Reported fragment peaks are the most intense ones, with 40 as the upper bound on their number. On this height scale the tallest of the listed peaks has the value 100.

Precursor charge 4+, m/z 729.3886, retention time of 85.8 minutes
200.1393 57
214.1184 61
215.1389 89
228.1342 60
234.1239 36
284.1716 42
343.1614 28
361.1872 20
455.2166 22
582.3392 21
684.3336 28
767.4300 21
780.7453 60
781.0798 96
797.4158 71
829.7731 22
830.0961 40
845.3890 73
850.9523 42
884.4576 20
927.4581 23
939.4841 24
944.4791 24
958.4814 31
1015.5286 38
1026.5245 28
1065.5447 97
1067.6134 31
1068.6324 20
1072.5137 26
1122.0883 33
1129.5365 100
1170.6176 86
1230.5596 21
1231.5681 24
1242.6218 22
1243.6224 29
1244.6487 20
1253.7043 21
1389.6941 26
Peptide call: TIVNFPITNVDLREYLSEEVQAVHK
Match confidence: 90%
Molecular formula: C131H208N34O41; Calculated monoisotopic mass: 2913.5236 Da; Explained intensity: 40%; Taxon: Homo sapiens; Residues the ladder does not order: T1-I2, V3-N4, T8-D11, L12-L16, E18-V20, Q21-V23, H24-K25
Ion assignments: 284.1716 = y2; 582.3392 = y5; 939.4841 = y8; 1026.5245 = y9; 850.9523 = y14^2; 1065.5447 = y18^2; 1122.0883 = y19^2; 1170.6176 = y20^2; 780.7453 = y20^3; 829.7731 = y21^3; 215.1389 = b2; 361.1872 = internal VNF; 781.0798 = y20^3 iso1
Looks chimeric with: NLDVGANIFIGNLDPEIDEK, 3+, precursor 729.37. Ions: 228.1342 = b2; 343.1614 = b3; 684.3336 = b7; 797.4158 = b8; 845.3890 = y7; 944.4791 = b9; 1072.5137 = y9; 1129.5365 = y10; 1242.6218 = y11; 1389.6941 = y12

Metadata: The sample was prepared from Homo sapiens. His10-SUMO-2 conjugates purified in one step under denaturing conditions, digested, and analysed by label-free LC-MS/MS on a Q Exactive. The sample: strain: U2OS; treatment: untreated; time: 0 h; extract: His10-SUMO-2 conjugate purification (denaturing). The data were collected using HCD fragmentation.